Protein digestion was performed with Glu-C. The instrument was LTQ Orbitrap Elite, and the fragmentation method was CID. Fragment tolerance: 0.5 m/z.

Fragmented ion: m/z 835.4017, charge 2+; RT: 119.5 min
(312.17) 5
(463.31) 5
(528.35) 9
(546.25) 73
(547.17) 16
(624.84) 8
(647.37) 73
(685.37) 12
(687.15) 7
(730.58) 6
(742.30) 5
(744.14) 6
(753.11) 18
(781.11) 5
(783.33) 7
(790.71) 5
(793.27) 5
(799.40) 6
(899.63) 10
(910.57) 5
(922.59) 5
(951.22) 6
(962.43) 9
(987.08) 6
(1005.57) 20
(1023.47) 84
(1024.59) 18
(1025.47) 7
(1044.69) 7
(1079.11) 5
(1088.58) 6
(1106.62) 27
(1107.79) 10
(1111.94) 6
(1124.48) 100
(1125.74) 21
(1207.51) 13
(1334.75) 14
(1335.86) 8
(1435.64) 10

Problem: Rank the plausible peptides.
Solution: YLWTGSDSLTPLTSE (prob. 0.99)

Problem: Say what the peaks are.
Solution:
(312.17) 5 n/a
(463.31) 5 b3
(528.35) 9 y5-H2O
(546.25) 73 y5
(547.17) 16 y5 M+1
(624.84) 8 n/a
(647.37) 73 y6
(685.37) 12 n/a
(687.15) 7 n/a
(730.58) 6 n/a
(742.30) 5 y7-H2O
(744.14) 6 n/a
(753.11) 18 n/a
(781.11) 5 n/a
(783.33) 7 n/a
(790.71) 5 n/a
(793.27) 5 n/a
(799.40) 6 n/a
(899.63) 10 n/a
(910.57) 5 n/a
(922.59) 5 n/a
(951.22) 6 n/a
(962.43) 9 y9
(987.08) 6 n/a
(1005.57) 20 b9-H2O
(1023.47) 84 b9
(1024.59) 18 b9 M+1
(1025.47) 7 n/a
(1044.69) 7 n/a
(1079.11) 5 n/a
(1088.58) 6 y11-H2O
(1106.62) 27 y11 or b10-H2O
(1107.79) 10 n/a
(1111.94) 6 n/a
(1124.48) 100 b10
(1125.74) 21 n/a
(1207.51) 13 y12
(1334.75) 14 b12
(1335.86) 8 b12 M+1
(1435.64) 10 b13

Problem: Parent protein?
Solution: PWWP domain-containing protein2 (pdp2, O94312), residues 175 to 189.

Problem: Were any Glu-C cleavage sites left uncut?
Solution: None present.